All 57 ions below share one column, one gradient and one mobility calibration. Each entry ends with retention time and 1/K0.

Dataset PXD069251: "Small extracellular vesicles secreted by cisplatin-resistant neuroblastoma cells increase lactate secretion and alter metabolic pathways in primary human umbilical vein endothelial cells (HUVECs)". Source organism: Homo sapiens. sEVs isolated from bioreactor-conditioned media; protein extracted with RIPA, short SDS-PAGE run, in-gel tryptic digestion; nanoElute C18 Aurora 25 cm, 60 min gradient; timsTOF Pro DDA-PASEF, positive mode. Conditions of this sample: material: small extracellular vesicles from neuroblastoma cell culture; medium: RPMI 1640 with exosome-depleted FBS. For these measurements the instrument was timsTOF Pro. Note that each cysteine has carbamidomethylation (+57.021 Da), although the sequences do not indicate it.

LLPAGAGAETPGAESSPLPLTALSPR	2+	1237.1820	45.1	1.297
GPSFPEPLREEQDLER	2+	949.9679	31.0	1.114
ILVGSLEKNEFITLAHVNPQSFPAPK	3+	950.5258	44.3	1.188
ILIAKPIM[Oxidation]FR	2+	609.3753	29.3	0.968
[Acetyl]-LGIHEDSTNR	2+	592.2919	12.6	0.895
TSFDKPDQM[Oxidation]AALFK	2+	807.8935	24.5	1.048
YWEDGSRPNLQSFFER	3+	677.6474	39.8	0.850
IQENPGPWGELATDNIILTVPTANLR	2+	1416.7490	55.8	1.376
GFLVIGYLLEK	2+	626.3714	54.2	0.971
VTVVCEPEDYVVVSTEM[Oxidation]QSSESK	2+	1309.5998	35.2	1.255
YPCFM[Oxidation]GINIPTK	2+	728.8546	36.5	0.985
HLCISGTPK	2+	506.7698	11.5	0.855
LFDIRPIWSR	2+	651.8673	41.2	0.975
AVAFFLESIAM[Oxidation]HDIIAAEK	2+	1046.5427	51.7	1.278
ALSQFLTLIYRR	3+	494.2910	45.7	0.804
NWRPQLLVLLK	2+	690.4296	42.5	1.042
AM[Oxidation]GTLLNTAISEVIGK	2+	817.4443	49.4	1.080
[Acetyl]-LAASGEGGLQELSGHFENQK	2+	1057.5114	34.3	1.290
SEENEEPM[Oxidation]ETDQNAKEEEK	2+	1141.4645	9.6	1.173
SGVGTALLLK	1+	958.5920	29.8	1.192
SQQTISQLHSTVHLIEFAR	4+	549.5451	33.2	0.869
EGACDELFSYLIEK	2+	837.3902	48.7	1.074
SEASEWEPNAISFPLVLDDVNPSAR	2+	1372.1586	55.4	1.350
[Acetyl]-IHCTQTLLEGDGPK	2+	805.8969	26.4	1.060
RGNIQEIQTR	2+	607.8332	10.2	0.906
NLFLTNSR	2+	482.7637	20.6	0.884
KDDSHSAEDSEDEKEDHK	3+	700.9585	7.3	0.827
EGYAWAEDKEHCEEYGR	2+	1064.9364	17.6	1.155
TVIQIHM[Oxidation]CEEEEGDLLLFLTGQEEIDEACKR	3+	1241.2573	50.7	1.343
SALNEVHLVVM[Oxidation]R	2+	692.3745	26.3	1.007
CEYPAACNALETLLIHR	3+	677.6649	43.9	0.975
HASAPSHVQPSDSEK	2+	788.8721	7.5	1.029
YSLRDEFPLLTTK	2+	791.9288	40.2	1.066
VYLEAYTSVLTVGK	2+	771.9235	42.8	1.051
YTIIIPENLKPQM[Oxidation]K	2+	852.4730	31.9	1.143
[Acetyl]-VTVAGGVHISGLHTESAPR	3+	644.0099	26.6	0.952
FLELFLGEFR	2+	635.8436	55.7	0.943
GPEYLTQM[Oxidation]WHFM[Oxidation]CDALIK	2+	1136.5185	40.9	1.278
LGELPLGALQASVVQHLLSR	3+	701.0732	56.3	0.910
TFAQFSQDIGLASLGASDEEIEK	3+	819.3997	48.0	1.068
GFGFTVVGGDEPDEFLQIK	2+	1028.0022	51.9	1.166
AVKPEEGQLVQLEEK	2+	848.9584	22.6	1.094
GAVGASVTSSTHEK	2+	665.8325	9.5	1.009
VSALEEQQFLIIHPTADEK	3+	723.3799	37.4	0.983
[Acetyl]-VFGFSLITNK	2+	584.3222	55.0	0.900
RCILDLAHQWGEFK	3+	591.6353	37.2	0.893
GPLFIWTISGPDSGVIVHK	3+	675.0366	48.1	0.949
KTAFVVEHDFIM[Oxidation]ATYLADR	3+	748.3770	37.1	0.941
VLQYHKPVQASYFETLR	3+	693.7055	27.1	0.901
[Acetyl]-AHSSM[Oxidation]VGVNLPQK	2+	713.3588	17.6	0.973
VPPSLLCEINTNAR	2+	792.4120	34.8	1.047
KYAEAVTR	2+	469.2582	9.1	0.824
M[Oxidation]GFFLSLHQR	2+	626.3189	29.7	0.932
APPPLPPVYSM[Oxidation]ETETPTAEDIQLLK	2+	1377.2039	45.8	1.363
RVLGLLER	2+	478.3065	21.5	0.846
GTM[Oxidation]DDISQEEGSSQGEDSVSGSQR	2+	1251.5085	15.8	1.204
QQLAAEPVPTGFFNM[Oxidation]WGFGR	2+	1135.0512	52.8	1.227